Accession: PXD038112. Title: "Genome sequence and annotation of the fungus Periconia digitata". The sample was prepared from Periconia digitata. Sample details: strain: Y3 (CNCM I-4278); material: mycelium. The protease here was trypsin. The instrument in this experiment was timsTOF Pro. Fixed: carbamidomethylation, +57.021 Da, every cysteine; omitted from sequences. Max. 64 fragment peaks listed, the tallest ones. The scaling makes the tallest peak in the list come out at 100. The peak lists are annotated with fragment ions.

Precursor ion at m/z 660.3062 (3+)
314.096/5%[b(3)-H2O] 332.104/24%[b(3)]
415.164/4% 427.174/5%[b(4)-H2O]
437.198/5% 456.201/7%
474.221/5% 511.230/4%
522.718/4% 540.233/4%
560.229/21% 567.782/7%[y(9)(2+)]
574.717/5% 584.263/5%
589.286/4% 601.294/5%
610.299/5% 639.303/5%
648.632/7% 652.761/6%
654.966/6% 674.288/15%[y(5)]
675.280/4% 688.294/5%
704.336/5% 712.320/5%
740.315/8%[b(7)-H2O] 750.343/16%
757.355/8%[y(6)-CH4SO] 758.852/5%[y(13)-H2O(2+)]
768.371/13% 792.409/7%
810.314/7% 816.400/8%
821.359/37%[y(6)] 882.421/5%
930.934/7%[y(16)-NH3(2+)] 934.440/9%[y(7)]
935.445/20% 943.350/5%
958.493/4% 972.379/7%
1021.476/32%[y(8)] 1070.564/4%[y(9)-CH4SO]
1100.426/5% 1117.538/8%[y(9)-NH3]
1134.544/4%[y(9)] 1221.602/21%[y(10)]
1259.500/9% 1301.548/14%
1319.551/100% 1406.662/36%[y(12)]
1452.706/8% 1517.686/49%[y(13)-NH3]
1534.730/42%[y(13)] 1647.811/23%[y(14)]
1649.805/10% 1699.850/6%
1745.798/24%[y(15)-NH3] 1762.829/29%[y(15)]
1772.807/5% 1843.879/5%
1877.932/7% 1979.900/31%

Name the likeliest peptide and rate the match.
1) TDDLQNASLSLFDQM(ox)HK: very high, 98%

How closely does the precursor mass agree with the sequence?
Error in ppm: -6.8 (calculated m/z 660.3107).

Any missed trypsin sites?
None present.

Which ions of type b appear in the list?
b3.